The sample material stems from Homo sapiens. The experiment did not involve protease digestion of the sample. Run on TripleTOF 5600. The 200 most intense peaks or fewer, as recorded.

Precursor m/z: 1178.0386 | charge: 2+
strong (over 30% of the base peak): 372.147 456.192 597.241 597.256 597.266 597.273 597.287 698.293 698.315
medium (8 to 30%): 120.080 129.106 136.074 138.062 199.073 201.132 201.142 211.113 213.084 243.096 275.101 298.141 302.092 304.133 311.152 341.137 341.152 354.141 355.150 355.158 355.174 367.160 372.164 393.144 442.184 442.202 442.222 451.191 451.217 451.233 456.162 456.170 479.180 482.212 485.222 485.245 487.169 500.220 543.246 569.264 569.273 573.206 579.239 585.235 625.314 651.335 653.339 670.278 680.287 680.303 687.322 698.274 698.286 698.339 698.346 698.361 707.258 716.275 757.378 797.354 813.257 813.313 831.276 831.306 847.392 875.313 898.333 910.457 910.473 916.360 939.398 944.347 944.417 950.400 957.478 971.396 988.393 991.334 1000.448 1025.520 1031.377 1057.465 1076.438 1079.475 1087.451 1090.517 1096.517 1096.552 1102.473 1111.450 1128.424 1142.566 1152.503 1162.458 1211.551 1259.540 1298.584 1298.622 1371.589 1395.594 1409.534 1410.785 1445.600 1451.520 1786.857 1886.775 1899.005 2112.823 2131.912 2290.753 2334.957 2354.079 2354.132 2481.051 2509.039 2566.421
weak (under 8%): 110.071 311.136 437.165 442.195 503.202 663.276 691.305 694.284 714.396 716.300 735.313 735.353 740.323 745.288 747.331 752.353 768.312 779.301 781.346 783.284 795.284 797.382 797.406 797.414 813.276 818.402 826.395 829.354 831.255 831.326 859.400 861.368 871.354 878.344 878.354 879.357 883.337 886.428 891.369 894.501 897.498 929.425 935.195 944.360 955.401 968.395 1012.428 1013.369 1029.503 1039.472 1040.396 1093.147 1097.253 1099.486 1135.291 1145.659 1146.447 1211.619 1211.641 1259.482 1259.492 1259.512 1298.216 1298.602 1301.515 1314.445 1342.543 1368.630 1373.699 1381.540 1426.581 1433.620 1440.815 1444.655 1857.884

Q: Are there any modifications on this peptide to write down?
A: No, none.

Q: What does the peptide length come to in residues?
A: It contains 20 residues.

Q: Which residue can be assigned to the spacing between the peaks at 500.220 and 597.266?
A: The peaks are 97.046 apart, matching proline (P) with residue mass 97.053.

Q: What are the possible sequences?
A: LPDQDEMDLSDWLVTPQESH, confident, 99%

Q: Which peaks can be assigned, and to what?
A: y3 at 372.15, y4 at 500.22, y5 at 597.27, y6 at 698.32, y7 at 797.35, y8 at 910.46, y9 at 1096.55, y10 at 1211.55, y11 at 1298.58, y15 at 1786.86, b5 at 569.26, b6 at 698.29, b7 at 829.35, b8 at 944.35, b9 at 1057.47, b11 at 1259.54, b12 at 1445.60, y3-H2O at 354.14, y4-H2O at 482.21, y5-H2O at 579.24, y6-H2O at 680.30, y9-NH3 at 1079.48, y10-H2O^2 at 597.29, b6-H2O at 680.29, b9-H2O at 1039.47, b9-NH3 at 1040.40, a8 at 916.36, int. PQE at 355.16, int. PQES at 442.20, int. PDQD at 456.17, Imm-H at 110.07

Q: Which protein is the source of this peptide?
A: Nuclear receptor coactivator 4 (NCOA4, Q13772), residues 293 to 312.

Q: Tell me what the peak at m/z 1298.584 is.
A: Peak at m/z 1298.584, assigned y11: the last 11 residues (SDWLVTPQESH), charge 1+.

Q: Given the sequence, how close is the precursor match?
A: The m/z calculates to 1178.0259, so the error is +10.8 ppm.